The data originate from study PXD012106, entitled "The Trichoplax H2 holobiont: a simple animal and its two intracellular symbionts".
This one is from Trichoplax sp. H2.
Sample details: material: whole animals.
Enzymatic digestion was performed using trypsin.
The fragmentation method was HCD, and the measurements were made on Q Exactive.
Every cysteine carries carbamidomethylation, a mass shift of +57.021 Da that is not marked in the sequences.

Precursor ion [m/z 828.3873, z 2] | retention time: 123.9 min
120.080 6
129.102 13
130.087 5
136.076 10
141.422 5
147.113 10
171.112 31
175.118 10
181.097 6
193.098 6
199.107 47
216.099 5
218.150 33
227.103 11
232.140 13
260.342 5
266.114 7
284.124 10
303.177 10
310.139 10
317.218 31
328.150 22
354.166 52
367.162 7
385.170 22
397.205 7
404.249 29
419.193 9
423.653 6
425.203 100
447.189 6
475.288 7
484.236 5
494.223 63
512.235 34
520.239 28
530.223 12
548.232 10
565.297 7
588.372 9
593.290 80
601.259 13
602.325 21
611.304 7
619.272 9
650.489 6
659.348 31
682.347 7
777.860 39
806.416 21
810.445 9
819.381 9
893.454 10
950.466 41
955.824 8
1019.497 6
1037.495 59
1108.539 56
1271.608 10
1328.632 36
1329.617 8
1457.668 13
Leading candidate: TPEGYASGSFGPTTAGR
Match confidence: 0.99
Theoretical neutral mass: 1654.7587 Da
Precursor mass error: +0.8 ppm
Matched intensity: 54%
Cleavages seen: 14 of 16
From protein: fumarate hydratase (TRIADDRAFT_50429, B3S033)
Residues: 417-433
Measured neutral mass: 1654.760 Da
Residues the ladder does not order: P12-T14
Peak labels: {"immonium F": 120.08, "immonium Y": 136.08, "a2+": 171.11, "y1+": 175.12, "b2-H2O+": 181.10, "b2+": 199.11, "ASG internal": 216.10, "PE internal": 227.10, "y2+": 232.14, "PEG-H2O internal": 266.11, "PEG internal": 284.12, "y3+": 303.18, "b3-H2O+": 310.14, "b3+": 328.15, "b4-H2O+": 367.16, "b4+": 385.17, "PEGY internal": 447.19, "a5+": 520.24, "b5-H2O+": 530.22, "b5+": 548.23, "b6-H2O+": 601.26, "y6+": 602.33, "b6+": 619.27, "y7+": 659.35, "y16++": 777.86, "y8+": 806.42, "parent-H2O++": 819.38, "y9+": 893.45, "y10+": 950.47, "y11-H2O+": 1019.50, "y11+": 1037.50, "y12+": 1108.54, "y13+": 1271.61, "y14+": 1328.63, "y15+": 1457.67}